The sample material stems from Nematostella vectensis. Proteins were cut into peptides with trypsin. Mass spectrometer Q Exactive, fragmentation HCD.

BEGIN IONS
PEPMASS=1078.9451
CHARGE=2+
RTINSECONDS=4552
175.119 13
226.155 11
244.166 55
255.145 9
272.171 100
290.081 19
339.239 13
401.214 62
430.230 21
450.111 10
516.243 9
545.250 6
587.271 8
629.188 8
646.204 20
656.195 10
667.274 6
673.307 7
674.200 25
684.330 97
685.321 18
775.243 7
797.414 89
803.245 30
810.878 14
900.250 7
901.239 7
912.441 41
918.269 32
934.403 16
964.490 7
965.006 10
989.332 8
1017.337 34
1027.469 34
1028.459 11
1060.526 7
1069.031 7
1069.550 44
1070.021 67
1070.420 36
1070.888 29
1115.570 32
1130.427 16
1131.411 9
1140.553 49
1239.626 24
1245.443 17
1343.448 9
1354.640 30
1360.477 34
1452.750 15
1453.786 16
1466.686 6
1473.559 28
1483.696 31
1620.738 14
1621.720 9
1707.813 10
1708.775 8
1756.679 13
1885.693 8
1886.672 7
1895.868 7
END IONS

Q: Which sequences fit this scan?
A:
- C[Carbamidomethyl]EC[Carbamidomethyl]SHEDVLDDLPADEPR (0.99)

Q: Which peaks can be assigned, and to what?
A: y(1) = 175.119 | y(2)-17 = 255.145 | y(2) = 272.171 | b(2) = 290.081 | y(3) = 401.214 | b(3) = 450.111 | y(4) = 516.243 | y(5) = 587.271 | a(5) = 646.204 | b(5)-18 = 656.195 | b(5) = 674.200 | y(6) = 684.330 | y(7) = 797.414 | b(6) = 803.245 | y(14)^2 = 810.878 | b(7)-18 = 900.250 | y(8) = 912.441 | b(7) = 918.269 | y(16)^2 = 934.403 | b(8) = 1017.337 | y(9) = 1027.469 | parent-17^2 = 1070.420 | b(9) = 1130.427 | y(10) = 1140.553 | y(11) = 1239.626 | b(10) = 1245.443 | y(12) = 1354.640 | b(11) = 1360.477 | b(12) = 1473.559 | y(13) = 1483.696 | y(14) = 1620.738 | b(15) = 1756.679

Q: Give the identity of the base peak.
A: Peak at m/z 272.171, assigned y(2): the last 2 residues (PR), charge 1+.

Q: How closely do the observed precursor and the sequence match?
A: theoretical_mz=1078.9466; error=-1.4 ppm.

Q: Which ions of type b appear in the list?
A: b2, b3, b5, b6, b7, b8, b9, b10, b11, b12 and b15.

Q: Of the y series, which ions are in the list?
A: y1, y2, y3, y4, y5, y6, y7, y8, y9, y10, y11, y12, y13, y14 and y16.